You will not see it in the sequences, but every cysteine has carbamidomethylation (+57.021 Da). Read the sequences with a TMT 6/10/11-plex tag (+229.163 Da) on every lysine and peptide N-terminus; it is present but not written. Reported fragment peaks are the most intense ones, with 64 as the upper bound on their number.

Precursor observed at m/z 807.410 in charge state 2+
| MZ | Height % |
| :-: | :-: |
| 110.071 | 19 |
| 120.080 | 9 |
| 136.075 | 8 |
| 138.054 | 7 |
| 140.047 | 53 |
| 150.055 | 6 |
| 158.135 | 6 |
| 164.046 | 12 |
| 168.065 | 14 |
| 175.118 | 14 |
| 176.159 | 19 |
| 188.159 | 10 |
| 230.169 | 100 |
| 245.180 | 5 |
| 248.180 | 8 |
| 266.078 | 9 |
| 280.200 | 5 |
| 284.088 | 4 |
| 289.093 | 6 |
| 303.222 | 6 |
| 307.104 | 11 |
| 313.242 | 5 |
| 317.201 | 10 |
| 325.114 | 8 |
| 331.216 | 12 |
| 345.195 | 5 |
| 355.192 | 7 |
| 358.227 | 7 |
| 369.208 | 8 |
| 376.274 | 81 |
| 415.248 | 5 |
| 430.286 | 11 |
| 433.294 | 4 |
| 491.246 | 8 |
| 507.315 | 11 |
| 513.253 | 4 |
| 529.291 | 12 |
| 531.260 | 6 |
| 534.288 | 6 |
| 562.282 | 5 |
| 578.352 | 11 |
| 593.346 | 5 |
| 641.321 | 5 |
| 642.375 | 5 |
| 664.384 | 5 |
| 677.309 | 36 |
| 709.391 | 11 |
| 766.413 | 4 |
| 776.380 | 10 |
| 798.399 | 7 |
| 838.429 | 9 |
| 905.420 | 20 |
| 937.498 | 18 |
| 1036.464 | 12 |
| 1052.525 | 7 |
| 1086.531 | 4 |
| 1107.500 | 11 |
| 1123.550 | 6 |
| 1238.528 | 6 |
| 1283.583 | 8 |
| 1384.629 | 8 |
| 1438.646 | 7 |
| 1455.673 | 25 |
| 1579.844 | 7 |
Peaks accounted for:
376.27 y(1)
507.32 y(2)
578.35 y(3)
709.39 y(4)
838.43 y(5)
937.50 y(6)
1052.53 y(7)
1123.55 y(8)
1283.58 y(9)
331.22 b(1)
491.25 b(2)
562.28 b(3)
677.31 b(4)
776.38 b(5)
905.42 b(6)
1036.46 b(7)
1107.50 b(8)
1238.53 b(9)
303.22 a(1)
534.29 a(3)
798.40 p-H2O++
230.17 intact tag
Hits:
1. TCADVEMAMK [0.99]
Modifications: only the fixed ones
Chemical formula: C61[13C]8H118N14[15N]2O21S3
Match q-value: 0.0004
From protein: Uncharacterized protein (NEMVEDRAFT_v1g246919, A7SRE2)
Protein positions: 57-66
Measured neutral mass: 1612.805 Da
Order not fixed by the main ion series: none

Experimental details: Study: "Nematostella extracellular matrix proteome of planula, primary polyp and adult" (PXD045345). The sample under study is from Nematostella vectensis. Sample conditions: material: decellularized mesoglea (extracellular matrix). Protein cleavage by trypsin. Instrument | Q Exactive.